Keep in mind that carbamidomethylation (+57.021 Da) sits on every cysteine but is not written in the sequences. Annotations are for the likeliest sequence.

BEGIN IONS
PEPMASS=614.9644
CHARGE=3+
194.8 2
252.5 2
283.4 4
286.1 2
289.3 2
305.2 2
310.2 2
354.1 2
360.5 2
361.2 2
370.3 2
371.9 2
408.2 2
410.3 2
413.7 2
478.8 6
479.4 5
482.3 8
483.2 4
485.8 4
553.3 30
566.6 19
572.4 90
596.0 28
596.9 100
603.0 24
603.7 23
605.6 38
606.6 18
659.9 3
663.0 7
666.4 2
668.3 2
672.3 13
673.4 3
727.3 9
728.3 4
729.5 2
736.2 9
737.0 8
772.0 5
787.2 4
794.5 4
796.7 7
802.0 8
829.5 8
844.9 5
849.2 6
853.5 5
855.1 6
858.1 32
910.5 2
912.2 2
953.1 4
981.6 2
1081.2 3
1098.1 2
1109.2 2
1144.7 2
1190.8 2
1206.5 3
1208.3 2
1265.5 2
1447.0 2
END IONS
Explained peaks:
  370.3 y4
  482.3 y9^2
  410.3 y11^3
  672.3 y12^2
  736.2 y13^2
  829.5 y15^2
  858.1 y16^2
  572.4 y16^3
  596.0 y17^3
  844.9 b17^2
  663.0 y12-18^2
  727.3 y13-18^2
  553.3 y15^3 or b11-18^2
  566.6 y16-18^3 or y16-17^3
Peptide matches:
1) GAGGEENK(+8)ENER(+10)PSAGSK(+8) (high)
Modifications: a heavy SILAC label on K8, a heavy SILAC label on R12 and a heavy SILAC label on K18; Formula: C53[13C]18H117N17[15N]8O31; Calculated monoisotopic mass: 1841.8714 Da; Error: -0.0 ppm; Intensity explained: 43%; Backbone bonds with an ion: 9 of 17; Protein match: Signal recognition particle subunit SRP68 (SRP68, Q9UHB9); Protein positions: 32-49; Species: Homo sapiens; Precursor neutral mass: 1841.871 Da

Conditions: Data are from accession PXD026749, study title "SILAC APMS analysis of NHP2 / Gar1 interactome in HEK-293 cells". Taxon: Homo sapiens. Sample details: strain: HEK293 Flp-In T-REx; material: GFP-Trap immunoprecipitate from whole-cell extract; treatment: doxycycline induction of GFP-tagged bait; time: 3 h induction; extract: SDS-PAGE gel slices, in-gel trypsin digest; mixed silac conditions: parental control cells (light), GFP-NHP2 (medium), GFP-GAR1 (heavy). Peptides were produced with trypsin as the protease. The spectra were recorded on LTQ Orbitrap Elite. Fragment masses are of low resolution, good to about 0.5 m/z.